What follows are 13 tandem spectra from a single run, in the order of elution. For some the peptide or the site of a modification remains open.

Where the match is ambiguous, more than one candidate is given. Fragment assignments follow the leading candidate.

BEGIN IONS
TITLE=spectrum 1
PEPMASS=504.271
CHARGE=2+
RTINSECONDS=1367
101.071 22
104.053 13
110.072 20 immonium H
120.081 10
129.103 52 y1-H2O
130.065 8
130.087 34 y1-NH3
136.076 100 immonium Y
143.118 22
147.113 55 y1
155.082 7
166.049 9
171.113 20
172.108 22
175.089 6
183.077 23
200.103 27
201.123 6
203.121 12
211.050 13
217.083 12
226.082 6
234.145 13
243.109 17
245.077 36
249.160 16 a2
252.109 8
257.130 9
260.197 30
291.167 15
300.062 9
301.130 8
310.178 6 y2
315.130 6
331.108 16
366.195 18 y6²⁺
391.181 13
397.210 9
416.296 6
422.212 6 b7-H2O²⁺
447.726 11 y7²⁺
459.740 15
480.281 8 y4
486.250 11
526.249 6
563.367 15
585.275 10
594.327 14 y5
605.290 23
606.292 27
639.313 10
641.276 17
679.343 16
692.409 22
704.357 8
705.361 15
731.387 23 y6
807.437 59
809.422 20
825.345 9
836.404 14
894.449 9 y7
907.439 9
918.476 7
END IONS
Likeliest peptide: IYHNIGYK
Posterior probability: 90%
Elemental formula: C48H70N12O12 | Protein: Acyl-CoA N-acyltransferase (CD630_14290, Q18BU5) | Location: 244-251
Further peaks fit a co-eluting peptide: AQDEFLRK/2 at m/z 503.77, with b2 200.103, b3 315.130, y3 416.296, y4 563.367, y5 692.409, y6 807.437

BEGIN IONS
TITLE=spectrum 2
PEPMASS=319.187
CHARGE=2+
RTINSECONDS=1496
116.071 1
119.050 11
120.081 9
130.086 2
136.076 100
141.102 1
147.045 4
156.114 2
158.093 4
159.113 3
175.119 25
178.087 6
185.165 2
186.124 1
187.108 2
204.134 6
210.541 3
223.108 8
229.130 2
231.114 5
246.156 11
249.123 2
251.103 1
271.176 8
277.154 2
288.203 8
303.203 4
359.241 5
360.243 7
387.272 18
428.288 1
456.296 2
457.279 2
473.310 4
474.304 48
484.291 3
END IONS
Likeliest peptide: no confident match

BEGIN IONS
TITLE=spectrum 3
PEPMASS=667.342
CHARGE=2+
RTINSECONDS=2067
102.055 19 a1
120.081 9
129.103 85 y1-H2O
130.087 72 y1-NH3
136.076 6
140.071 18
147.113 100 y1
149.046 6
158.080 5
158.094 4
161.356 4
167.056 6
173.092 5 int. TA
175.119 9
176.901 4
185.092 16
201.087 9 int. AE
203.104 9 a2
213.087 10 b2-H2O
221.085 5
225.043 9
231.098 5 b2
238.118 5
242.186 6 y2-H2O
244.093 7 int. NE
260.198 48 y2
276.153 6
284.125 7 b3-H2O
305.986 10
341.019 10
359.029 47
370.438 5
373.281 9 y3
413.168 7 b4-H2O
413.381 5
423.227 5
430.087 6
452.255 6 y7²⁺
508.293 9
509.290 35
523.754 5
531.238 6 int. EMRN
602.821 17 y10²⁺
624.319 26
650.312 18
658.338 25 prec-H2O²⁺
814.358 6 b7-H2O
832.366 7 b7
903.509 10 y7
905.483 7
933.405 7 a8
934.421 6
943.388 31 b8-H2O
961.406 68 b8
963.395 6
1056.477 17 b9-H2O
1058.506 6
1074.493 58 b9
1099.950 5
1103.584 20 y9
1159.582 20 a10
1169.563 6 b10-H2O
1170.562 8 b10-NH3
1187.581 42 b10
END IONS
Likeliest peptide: ETAEMRNELLK
Posterior probability: 95%
Elemental formula: C55H96N16O20S | Protein: Thiamine biosynthesis protein ThiH (thiH, Q185U4) | Location: 308-318

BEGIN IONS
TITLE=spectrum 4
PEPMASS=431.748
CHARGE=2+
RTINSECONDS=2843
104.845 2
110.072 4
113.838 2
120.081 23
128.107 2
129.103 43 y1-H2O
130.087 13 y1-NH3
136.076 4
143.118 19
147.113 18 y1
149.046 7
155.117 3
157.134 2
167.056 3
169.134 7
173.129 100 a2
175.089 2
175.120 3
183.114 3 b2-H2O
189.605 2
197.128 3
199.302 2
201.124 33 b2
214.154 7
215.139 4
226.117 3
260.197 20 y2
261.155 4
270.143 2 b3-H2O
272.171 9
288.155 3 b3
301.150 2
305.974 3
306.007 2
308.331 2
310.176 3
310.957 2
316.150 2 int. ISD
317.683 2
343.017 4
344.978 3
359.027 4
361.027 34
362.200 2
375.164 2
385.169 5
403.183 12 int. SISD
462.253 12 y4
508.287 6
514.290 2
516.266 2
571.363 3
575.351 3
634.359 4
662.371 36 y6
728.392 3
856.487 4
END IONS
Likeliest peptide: SLSISDIK
Posterior probability: 75%

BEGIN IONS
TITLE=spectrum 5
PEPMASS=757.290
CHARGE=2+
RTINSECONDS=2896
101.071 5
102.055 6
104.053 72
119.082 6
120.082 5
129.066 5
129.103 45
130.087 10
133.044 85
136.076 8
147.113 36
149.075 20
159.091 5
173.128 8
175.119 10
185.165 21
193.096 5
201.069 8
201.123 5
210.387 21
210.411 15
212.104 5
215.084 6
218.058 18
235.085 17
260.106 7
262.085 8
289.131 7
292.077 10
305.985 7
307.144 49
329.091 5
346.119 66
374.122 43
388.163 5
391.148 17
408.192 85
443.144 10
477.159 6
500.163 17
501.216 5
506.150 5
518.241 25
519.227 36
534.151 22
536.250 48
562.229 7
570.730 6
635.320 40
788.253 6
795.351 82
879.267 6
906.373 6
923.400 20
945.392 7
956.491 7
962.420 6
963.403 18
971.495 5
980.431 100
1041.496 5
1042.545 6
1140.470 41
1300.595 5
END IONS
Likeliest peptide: unassigned

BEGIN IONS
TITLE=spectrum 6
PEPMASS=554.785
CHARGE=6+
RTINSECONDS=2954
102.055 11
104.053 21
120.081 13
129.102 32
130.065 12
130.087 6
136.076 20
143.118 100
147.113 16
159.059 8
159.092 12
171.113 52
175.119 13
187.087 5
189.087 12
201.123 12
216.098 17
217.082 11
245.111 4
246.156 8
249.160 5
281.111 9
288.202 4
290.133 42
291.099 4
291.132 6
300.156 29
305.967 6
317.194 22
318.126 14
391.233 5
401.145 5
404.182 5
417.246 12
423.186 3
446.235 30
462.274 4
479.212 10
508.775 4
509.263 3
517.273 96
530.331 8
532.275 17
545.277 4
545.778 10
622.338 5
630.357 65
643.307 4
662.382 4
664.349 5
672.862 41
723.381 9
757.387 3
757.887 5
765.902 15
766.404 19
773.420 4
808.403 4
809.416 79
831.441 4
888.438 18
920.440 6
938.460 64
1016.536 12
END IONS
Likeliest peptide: none found

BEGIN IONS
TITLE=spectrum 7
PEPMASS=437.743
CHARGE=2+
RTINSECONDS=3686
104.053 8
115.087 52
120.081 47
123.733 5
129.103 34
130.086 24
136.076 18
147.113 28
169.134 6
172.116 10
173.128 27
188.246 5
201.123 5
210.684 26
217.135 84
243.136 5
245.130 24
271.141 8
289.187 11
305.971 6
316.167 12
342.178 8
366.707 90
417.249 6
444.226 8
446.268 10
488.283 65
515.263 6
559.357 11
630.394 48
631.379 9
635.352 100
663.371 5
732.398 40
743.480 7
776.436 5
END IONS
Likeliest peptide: unidentified

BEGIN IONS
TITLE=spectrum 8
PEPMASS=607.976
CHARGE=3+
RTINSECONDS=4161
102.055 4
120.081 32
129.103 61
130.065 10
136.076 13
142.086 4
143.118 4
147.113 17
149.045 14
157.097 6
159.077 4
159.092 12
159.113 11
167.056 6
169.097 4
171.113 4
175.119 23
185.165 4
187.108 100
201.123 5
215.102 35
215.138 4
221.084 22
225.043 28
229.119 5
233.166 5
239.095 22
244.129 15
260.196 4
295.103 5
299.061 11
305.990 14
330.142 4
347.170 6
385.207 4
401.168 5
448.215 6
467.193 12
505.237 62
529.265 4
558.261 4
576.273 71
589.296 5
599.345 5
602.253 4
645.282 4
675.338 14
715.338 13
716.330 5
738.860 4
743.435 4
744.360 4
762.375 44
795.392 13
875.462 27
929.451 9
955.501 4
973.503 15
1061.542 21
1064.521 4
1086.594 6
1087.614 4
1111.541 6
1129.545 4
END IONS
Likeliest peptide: no reliable match

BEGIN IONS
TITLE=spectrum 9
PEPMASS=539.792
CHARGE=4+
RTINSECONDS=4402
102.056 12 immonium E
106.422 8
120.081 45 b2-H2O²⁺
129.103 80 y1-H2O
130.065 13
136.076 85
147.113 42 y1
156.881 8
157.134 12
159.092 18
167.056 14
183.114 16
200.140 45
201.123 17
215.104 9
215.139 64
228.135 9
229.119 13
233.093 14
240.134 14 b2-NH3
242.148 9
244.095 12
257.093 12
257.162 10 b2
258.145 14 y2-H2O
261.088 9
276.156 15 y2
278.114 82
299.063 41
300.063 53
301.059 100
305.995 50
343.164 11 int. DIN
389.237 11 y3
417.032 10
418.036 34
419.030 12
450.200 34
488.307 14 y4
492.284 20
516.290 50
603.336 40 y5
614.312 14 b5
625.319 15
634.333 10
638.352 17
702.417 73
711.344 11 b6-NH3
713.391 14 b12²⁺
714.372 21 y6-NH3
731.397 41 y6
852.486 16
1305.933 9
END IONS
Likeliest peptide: KQEDINKEVEVLQDVIEK
Posterior probability: 90%
Elemental formula: C93H158N24O34 | Protein: Chromosome partition protein Smc (smc, Q18BB2) | Location: 268-285

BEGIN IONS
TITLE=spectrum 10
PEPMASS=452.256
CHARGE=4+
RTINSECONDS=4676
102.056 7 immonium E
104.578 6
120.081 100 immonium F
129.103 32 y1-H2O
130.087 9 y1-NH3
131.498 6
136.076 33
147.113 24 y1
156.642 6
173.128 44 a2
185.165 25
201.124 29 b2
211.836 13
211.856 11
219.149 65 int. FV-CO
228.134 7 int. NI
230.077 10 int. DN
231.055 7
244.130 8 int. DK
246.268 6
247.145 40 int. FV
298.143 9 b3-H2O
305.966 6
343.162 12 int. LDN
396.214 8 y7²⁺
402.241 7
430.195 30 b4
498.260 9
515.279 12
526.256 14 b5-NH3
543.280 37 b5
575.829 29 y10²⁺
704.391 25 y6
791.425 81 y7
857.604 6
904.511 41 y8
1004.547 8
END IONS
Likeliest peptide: SLDNIIFVISGEDKKK
Posterior probability: 99%
Elemental formula: C81H136N20O26 | Protein: Uncharacterized protein (CD630_27160, Q183F1) | Location: 526-541

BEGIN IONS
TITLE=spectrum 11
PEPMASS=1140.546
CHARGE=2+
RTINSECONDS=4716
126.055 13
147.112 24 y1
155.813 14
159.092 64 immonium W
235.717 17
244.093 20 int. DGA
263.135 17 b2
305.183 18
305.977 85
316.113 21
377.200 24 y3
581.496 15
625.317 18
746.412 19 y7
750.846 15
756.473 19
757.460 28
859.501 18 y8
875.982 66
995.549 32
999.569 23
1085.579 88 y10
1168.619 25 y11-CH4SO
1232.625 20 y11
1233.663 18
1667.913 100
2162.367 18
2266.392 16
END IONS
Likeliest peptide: VYWEDGAQVM(ox)PEIANAITEK
Posterior probability: 90%
Elemental formula: C101H154N24O34S | Protein: Phosphoglucomutase (pgm, Q186D0) | Location: 158-177

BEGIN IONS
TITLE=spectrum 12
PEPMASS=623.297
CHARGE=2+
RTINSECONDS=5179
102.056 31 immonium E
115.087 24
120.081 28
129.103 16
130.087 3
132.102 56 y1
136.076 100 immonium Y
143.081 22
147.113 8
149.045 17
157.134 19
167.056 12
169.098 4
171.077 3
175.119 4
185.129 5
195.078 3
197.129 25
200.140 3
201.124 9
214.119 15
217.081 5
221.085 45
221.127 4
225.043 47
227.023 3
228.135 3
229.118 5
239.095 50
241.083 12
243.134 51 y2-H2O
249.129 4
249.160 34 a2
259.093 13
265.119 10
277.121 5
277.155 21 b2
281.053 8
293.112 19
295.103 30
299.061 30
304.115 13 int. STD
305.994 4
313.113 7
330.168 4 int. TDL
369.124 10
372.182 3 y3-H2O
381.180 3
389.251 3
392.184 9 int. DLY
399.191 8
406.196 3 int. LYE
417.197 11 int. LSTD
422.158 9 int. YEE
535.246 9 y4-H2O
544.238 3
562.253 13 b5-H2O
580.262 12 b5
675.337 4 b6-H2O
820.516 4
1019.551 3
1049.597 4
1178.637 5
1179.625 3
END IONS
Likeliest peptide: YLSTDLYEEL
Posterior probability: 60%

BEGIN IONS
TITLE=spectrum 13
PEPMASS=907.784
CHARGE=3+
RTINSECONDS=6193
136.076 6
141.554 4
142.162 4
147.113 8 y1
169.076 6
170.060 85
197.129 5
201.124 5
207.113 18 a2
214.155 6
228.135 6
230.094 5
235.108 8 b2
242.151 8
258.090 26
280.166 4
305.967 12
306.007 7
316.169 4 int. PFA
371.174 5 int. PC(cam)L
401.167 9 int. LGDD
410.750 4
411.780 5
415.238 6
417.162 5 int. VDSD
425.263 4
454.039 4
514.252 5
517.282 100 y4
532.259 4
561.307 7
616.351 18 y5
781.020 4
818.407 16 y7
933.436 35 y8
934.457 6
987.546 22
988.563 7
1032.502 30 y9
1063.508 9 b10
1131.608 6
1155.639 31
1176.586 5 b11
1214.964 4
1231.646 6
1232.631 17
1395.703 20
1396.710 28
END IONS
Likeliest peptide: SFIGDEPFAVLLGDDIVDSDVPC(cam)LK
Posterior probability: 90%
Elemental formula: C122H189N27O41S | Protein: UTP--glucose-1-phosphate uridylyltransferase (gtaB, Q183E9) | Location: 120-144

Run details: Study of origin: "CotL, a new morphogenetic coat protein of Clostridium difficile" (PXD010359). Source organism: Clostridioides difficile 630. Sample conditions: strain: 630; material: spores; extract: total spore proteins, urea 8 M. The peptides result from digestion with trypsin. Instrument: Q Exactive HF (fragmentation by HCD).